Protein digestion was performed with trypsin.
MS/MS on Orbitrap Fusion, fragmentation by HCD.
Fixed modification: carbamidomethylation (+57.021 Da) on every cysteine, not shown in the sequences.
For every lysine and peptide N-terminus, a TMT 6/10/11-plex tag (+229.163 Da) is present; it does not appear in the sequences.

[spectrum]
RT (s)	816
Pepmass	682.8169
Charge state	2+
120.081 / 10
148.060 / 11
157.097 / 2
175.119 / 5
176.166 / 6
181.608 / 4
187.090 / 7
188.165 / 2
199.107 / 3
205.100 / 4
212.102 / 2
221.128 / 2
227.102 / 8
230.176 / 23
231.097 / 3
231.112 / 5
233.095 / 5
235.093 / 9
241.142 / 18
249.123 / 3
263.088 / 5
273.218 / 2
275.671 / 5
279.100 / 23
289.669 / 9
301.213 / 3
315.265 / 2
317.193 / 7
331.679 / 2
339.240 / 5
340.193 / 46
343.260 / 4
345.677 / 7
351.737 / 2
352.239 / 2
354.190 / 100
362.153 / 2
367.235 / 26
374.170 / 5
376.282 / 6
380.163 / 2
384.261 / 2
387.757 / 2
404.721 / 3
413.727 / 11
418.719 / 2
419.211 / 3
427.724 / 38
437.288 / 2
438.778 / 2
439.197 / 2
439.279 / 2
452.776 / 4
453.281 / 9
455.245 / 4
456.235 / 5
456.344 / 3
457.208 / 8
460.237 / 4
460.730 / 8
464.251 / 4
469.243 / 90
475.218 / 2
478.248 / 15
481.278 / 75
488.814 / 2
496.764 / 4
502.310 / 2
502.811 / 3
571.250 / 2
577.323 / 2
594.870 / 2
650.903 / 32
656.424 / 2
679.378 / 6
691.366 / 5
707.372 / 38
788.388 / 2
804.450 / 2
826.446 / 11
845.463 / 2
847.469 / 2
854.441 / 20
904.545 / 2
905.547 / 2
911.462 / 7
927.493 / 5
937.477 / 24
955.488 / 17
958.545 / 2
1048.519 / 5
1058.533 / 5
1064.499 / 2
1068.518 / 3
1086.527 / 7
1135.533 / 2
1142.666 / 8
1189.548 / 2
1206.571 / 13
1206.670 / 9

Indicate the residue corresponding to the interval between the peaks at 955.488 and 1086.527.
A residue mass of 131.040, that of methionine (M), matches the observed gap of 131.039.

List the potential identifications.
- HNPEFTMME (confidence 99%)

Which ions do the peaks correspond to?
* 148.06 = y1
* 279.10 = y2
* 367.24 = b1
* 481.28 = b2
* 707.37 = b4
* 354.19 = b4²⁺
* 854.44 = b5
* 427.72 = b5²⁺
* 955.49 = b6
* 478.25 = b6²⁺
* 1086.53 = b7
* 464.25 = b2-NH3
* 345.68 = b4-NH3²⁺
* 418.72 = b5-H2O²⁺
* 419.21 = b5-NH3²⁺
* 937.48 = b6-H2O
* 469.24 = b6-H2O²⁺
* 1068.52 = b7-H2O
* 339.24 = a1
* 453.28 = a2
* 679.38 = a4
* 826.45 = a5
* 927.49 = a6
* 1058.53 = a7
* 199.11 = internal-PE-CO
* 205.10 = internal-TM-CO
* 212.10 = internal-NP
* 221.13 = internal-FT-CO
* 227.10 = internal-PE
* 231.11 = internal-FT-H2O
* 233.10 = internal-TM
* 235.09 = internal-MM-CO
* 249.12 = internal-FT
* 263.09 = internal-MM
* 362.15 = internal-FTM-H2O
* 374.17 = internal-PEF
* 380.16 = internal-FTM
* 475.22 = internal-PEFT
* 120.08 = imm. F